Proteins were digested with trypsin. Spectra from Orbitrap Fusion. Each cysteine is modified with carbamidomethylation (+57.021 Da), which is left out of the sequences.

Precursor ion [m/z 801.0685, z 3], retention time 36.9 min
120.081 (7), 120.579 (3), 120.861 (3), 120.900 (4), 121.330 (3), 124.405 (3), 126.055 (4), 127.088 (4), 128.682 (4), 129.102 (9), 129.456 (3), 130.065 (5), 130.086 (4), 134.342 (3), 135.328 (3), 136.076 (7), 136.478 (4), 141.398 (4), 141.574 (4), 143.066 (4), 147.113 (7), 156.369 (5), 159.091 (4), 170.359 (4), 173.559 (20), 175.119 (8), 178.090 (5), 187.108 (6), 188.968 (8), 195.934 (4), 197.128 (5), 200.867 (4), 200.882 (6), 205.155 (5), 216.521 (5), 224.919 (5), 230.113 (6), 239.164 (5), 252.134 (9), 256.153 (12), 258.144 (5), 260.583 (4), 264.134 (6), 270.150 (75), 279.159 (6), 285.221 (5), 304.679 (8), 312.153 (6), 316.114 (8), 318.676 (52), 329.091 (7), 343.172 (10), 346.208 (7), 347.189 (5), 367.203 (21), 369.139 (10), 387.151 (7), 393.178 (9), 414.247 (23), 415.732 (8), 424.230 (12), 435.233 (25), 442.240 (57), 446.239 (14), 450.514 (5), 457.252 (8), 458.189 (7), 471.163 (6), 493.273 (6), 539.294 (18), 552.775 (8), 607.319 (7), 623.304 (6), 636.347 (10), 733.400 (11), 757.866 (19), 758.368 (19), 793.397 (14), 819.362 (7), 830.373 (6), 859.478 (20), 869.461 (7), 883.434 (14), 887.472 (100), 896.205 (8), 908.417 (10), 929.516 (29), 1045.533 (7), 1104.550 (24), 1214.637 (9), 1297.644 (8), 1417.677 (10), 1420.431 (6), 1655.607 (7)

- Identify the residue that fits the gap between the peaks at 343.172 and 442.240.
  The interval measures 99.068 and matches valine (V), residue mass 99.068.

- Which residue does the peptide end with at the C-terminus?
  K = lysine.

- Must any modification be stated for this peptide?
  No, none to report.

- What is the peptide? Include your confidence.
  ERGVPPPPGPPSEPVDWNFAQK
Assignment confidence: 99%

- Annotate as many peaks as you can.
  imm(F): 120.081
y1-H2O: 129.102
y1-NH3: 130.086
y1: 147.113
imm(W): 159.091
internal VP: 197.128
internal PPG: 252.134
y2-NH3: 258.144
b5²⁺: 270.150
internal PVD: 312.153
b6²⁺: 318.676
b3: 343.172
y3: 346.208
b7²⁺: 367.203
a4: 414.247
b8²⁺: 415.732
b4-H2O: 424.230
b9-H2O²⁺: 435.233
b4: 442.240
internal PPPPG: 446.239
y4: 493.273
b5: 539.294
y9²⁺: 552.775
y5: 607.319
b6: 636.347
b7: 733.400
y13²⁺: 757.866
y13²⁺ isotope: 758.368
y6: 793.397
a9: 859.478
b9-H2O: 869.461
y16²⁺: 883.434
b9: 887.472
y7: 908.417
y9: 1104.550
b13: 1297.644
y12: 1417.677

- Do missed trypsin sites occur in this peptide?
  Yes, 1; the enzyme did not cut after R2.

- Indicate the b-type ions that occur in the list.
  b3, b4, b5, b6, b7, b8, b9 and b13.